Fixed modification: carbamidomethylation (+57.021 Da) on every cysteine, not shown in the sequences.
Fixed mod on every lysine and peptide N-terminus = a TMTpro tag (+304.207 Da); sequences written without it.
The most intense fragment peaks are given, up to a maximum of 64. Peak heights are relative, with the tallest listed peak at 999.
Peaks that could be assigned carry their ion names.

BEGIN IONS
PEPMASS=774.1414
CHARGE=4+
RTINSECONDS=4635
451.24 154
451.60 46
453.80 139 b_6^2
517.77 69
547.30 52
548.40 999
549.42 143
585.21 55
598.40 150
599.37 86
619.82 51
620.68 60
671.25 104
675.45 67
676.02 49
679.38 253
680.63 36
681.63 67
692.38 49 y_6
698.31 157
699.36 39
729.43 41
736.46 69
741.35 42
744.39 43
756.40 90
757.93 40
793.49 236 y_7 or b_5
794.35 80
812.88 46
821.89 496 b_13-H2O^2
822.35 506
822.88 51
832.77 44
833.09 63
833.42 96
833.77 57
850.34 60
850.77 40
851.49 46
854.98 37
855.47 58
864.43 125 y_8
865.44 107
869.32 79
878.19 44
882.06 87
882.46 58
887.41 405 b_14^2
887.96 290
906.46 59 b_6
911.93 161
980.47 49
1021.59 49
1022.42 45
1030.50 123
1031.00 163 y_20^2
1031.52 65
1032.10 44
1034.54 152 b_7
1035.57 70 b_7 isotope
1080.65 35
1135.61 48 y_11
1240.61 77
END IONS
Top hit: SGTQDIQPGPLFNNNADGVATDITSTR
Assignment confidence: 0.60
Alternative assignments: none
Observed mass: 3092.536 Da

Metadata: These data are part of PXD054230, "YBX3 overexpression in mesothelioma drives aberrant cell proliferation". Sampled organism(s): Homo sapiens. Conditions of this sample: material: cultured cells; mixed conditions: mesothelioma patient-derived cell lines 7T, 8T, 13T and healthy primary control cells. The protease here was trypsin. Setup: Orbitrap Fusion Lumos, CID. MS2 resolution: low (0.5 m/z tolerance).